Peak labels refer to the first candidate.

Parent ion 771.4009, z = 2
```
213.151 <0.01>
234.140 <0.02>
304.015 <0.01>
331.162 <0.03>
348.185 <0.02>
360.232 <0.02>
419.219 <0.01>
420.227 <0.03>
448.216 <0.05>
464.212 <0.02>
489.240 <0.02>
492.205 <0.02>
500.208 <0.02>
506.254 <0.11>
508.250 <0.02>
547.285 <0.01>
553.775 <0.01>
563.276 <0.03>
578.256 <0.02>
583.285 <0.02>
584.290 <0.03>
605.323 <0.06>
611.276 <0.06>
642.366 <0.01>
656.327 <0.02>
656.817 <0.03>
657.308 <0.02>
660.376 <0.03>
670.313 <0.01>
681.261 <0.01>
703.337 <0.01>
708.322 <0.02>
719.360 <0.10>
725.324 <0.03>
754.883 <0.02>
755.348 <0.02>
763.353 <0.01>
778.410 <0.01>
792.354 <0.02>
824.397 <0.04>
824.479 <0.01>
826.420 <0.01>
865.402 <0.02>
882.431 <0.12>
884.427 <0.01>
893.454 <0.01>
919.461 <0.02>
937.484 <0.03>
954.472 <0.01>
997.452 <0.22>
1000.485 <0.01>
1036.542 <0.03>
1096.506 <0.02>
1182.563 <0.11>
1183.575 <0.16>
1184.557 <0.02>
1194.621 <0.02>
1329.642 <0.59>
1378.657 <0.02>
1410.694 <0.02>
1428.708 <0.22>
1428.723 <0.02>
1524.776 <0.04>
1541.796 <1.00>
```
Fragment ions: y3-NH3+ (331.16), y3+ (348.19), b3+ (360.23), y4+ (419.22), int(FGKD) (448.22), int(GKDY) (464.21), int(DYNV) (492.21), y5+ (506.25), b10-NH3++ (553.78), y10++ (563.28), y11-NH3++ (583.29), y6+ (605.32), b6-H2O+ (642.37), y12-H2O++ (656.33), y12-NH3++ (656.82), b6+ (660.38), y7+ (719.36), y8-NH3+ (865.40), y8+ (882.43), b8-H2O+ (919.46), b8+ (937.48), y9+ (997.45), b9+ (1036.54), y11+ (1182.56), b11+ (1194.62), y12+ (1329.64), b13-NH3+ (1378.66), y13-H2O+ (1410.69), y13+ (1428.71), precursor+ (1541.80)
Best match: IVFGKDYNVSANSK [99%]
Mods: none
Matched intensity: 79%
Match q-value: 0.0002
Protein: L-lactate dehydrogenase C chain (Ldhc, P00342)
Location: 77-90
Organism: Mus musculus
Residues whose order the peaks leave open: N12-K14

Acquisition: The sample was prepared from Mus musculus. Sample details: material: sperm from caudal epididymis; time: 8 weeks old; multiplexed genotypes: Tmem232 knockout and wild type. The sample was digested using trypsin. Instrument used: timsTOF Pro. The peak lists were processed by MaxQuant, which moves fragments of known charge to their 1+ m/z.